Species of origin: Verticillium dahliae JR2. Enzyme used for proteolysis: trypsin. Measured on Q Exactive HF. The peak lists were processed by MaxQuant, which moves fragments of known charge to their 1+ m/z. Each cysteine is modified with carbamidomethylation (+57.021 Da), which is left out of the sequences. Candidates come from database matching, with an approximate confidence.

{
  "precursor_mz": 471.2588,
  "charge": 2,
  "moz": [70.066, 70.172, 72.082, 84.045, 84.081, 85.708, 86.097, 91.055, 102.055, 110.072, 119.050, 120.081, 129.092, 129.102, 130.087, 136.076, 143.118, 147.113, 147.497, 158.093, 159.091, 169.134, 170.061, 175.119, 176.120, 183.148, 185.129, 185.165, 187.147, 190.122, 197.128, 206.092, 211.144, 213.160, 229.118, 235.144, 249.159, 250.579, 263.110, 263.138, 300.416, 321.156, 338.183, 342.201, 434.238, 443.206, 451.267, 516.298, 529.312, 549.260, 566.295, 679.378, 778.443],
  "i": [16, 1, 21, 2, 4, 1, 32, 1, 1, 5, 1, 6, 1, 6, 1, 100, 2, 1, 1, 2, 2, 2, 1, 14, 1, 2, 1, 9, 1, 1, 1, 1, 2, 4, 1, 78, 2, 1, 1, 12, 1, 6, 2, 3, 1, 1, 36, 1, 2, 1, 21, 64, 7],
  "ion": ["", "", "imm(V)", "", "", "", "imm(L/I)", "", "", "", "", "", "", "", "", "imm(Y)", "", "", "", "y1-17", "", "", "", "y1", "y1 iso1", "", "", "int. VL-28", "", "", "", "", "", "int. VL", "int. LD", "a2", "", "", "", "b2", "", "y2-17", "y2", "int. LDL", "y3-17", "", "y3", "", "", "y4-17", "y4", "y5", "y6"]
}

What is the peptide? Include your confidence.
#1 YVLDLYR (99%)